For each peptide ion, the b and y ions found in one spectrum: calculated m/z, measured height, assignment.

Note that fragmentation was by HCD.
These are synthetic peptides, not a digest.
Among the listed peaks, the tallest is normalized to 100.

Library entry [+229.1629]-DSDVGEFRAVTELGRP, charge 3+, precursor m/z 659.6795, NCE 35
m/z: 116.071; Int: 21 <y1>
m/z: 329.193; Int: 4 <y3>
m/z: 345.197; Int: 11 <b1>
m/z: 442.277; Int: 25 <y4>
m/z: 499.791; Int: 3 <y9 2+>
m/z: 547.256; Int: 76 <b3>
m/z: 568.283; Int: 16 <b8 2+>
m/z: 571.320; Int: 5 <y5>
m/z: 573.325; Int: 100 <y10 2+>
m/z: 603.801; Int: 3 <b9 2+>
m/z: 637.846; Int: 2 <y11 2+>
m/z: 646.325; Int: 11 <b4>
m/z: 653.335; Int: 6 <b10 2+>
m/z: 666.357; Int: 4 <y12 2+>
m/z: 672.367; Int: 22 <y6>
m/z: 703.346; Int: 14 <b5>
m/z: 703.859; Int: 7 <b11 2+>
m/z: 715.891; Int: 87 <y13 2+>
m/z: 768.381; Int: 39 <b12 2+>
m/z: 771.436; Int: 10 <y7>
m/z: 773.405; Int: 3 <y14 2+>
m/z: 816.921; Int: 20 <y15 2+>
m/z: 824.923; Int: 13 <b13 2+>
m/z: 832.389; Int: 52 <b6>
m/z: 842.473; Int: 22 <y8>
m/z: 853.433; Int: 12 <b14 2+>
m/z: 979.457; Int: 3 <b7>

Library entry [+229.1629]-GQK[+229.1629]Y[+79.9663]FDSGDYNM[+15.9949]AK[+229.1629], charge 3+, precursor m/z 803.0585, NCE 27
m/z: 287.192; Int: 3 <b1>
m/z: 354.699; Int: 2 <y4 2+>
m/z: 376.276; Int: 10 <y1>
m/z: 386.758; Int: 3 <b3 2+>
m/z: 415.250; Int: 3 <b2>
m/z: 436.231; Int: 2 <y5 2+>
m/z: 447.313; Int: 11 <y2>
m/z: 508.273; Int: 3 <b4 2+>
m/z: 565.771; Int: 1 <y8 2+>
m/z: 581.807; Int: 6 <b5 2+>
m/z: 594.348; Int: 5 <y3>
m/z: 639.320; Int: 100 <b6 2+>
m/z: 682.836; Int: 7 <b7 2+>
m/z: 708.391; Int: 7 <y4>
m/z: 711.347; Int: 6 <b8 2+>
m/z: 768.860; Int: 76 <b9 2+>
m/z: 850.392; Int: 13 <b10 2+>
m/z: 871.455; Int: 19 <y5>
m/z: 907.414; Int: 9 <b11 2+>
m/z: 980.931; Int: 5 <b12 2+>
m/z: 996.963; Int: 1 <y12 2+>
m/z: 1016.450; Int: 3 <b13 2+>
m/z: 1043.503; Int: 2 <y7>
m/z: 1130.535; Int: 19 <y8>
m/z: 1245.562; Int: 2 <y9>

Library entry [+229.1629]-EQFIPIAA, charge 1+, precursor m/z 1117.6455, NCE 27
m/z: 359.213; Int: 3 <b1>
m/z: 371.229; Int: 3 <y4>
m/z: 484.313; Int: 1 <y5>
m/z: 487.271; Int: 5 <b2>
m/z: 634.340; Int: 28 <b3>
m/z: 747.424; Int: 100 <b4>
m/z: 844.477; Int: 3 <b5>
m/z: 957.561; Int: 12 <b6>
m/z: 1028.598; Int: 9 <b7>

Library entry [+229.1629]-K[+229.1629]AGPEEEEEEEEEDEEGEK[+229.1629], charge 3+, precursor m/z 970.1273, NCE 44
m/z: 294.218; Int: 20 <b1 2+>
m/z: 329.736; Int: 24 <b2 2+>
m/z: 358.247; Int: 49 <b3 2+>
m/z: 376.276; Int: 95 <y1>
m/z: 406.773; Int: 9 <b4 2+>
m/z: 471.295; Int: 100 <b5 2+>
m/z: 505.318; Int: 24 <y2>
m/z: 535.816; Int: 90 <b6 2+>
m/z: 562.340; Int: 88 <y3>
m/z: 587.428; Int: 83 <b1>
m/z: 600.337; Int: 92 <b7 2+>
m/z: 658.465; Int: 27 <b2>
m/z: 664.859; Int: 78 <b8 2+>
m/z: 691.382; Int: 37 <y4>
m/z: 729.380; Int: 46 <b9 2+>
m/z: 793.901; Int: 22 <b10 2+>
m/z: 820.425; Int: 30 <y5>
m/z: 858.422; Int: 8 <b11 2+>
m/z: 935.452; Int: 19 <y6>
m/z: 941.582; Int: 23 <b5>
m/z: 1064.495; Int: 15 <y7>
m/z: 1070.625; Int: 17 <b6>
m/z: 1193.537; Int: 11 <y8>
m/z: 1199.667; Int: 13 <b7>
m/z: 1322.580; Int: 6 <y9>
m/z: 1328.710; Int: 7 <b8>

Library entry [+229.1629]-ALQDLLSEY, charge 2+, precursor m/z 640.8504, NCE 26
m/z: 182.081; Int: 22 <y1>
m/z: 311.124; Int: 4 <y2>
m/z: 398.156; Int: 13 <y3>
m/z: 414.291; Int: 4 <b2>
m/z: 511.240; Int: 3 <y4>
m/z: 542.350; Int: 8 <b3>
m/z: 657.377; Int: 74 <b4>
m/z: 770.461; Int: 100 <b5>
m/z: 883.545; Int: 81 <b6>
m/z: 970.577; Int: 35 <b7>
m/z: 1099.620; Int: 15 <b8>

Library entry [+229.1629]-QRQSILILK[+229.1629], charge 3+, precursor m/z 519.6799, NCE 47
m/z: 257.669; Int: 16 <b2 2+>
m/z: 321.698; Int: 6 <b3 2+>
m/z: 358.229; Int: 14 <b1>
m/z: 365.214; Int: 30 <b4 2+>
m/z: 376.276; Int: 100 <y1>
m/z: 421.756; Int: 25 <b5 2+>
m/z: 478.298; Int: 25 <b6 2+>
m/z: 489.360; Int: 70 <y2>
m/z: 514.330; Int: 17 <b2>
m/z: 534.840; Int: 8 <b7 2+>
m/z: 602.444; Int: 22 <y3>
m/z: 715.528; Int: 13 <y4>
m/z: 729.421; Int: 9 <b4>
m/z: 842.505; Int: 14 <b5>
m/z: 955.589; Int: 12 <b6>

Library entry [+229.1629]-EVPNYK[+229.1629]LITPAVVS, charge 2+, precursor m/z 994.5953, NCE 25
m/z: 359.213; Int: 7 <b1>
m/z: 458.281; Int: 21 <b2>
m/z: 472.277; Int: 20 <y5>
m/z: 573.324; Int: 9 <y6>
m/z: 651.895; Int: 9 <b7 2+>
m/z: 708.437; Int: 32 <b8 2+>
m/z: 758.961; Int: 72 <b9 2+>
m/z: 765.958; Int: 2 <y12 2+>
m/z: 832.440; Int: 2 <b5>
m/z: 843.006; Int: 27 <b11 2+>
m/z: 892.540; Int: 77 <b12 2+>
m/z: 942.074; Int: 100 <b13 2+>
m/z: 1156.750; Int: 1 <y9>
m/z: 1189.698; Int: 2 <b6>
m/z: 1302.782; Int: 2 <b7>
m/z: 1415.866; Int: 4 <b8>
m/z: 1516.914; Int: 6 <b9>
m/z: 1530.909; Int: 4 <y12>